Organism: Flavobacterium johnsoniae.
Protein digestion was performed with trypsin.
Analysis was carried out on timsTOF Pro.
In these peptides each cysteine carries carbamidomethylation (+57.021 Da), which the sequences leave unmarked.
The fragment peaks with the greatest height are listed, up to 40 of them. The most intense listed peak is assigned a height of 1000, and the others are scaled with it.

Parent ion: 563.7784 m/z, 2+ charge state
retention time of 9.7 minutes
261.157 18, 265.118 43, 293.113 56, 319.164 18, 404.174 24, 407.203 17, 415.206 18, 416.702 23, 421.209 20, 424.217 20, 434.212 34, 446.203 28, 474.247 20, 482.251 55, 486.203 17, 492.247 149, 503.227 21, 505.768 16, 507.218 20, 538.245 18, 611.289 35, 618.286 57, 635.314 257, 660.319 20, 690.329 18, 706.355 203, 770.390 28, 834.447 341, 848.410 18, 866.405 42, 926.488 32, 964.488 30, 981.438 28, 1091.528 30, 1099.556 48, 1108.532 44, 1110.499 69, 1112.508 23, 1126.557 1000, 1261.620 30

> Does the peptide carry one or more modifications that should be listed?
No, none to report.

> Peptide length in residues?
Length: 9 residues.

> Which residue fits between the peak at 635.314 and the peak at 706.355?
Observed difference: 71.041. Matching residue: alanine (A). Residue mass: 71.037.

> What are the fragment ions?
y2+ 261.157; y3+ 424.217; y5+ 635.314; y6+ 706.355; y7+ 834.447; y8++ 482.251; b2+ 293.113; b3+ 421.209; b4+ 492.247; b7+ 866.405; y5-NH3+ 618.286; a2+ 265.118; prec+ 1126.557; int APNY 446.203

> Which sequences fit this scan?
YEKAPNYNK, high

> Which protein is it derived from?
DUF3575 domain-containing protein (SAMN05444388_104139, A0A1M5ME02), residues 159 to 167.

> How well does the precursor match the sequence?
The deviation from the calculated m/z of 563.7800 is -2.9 ppm.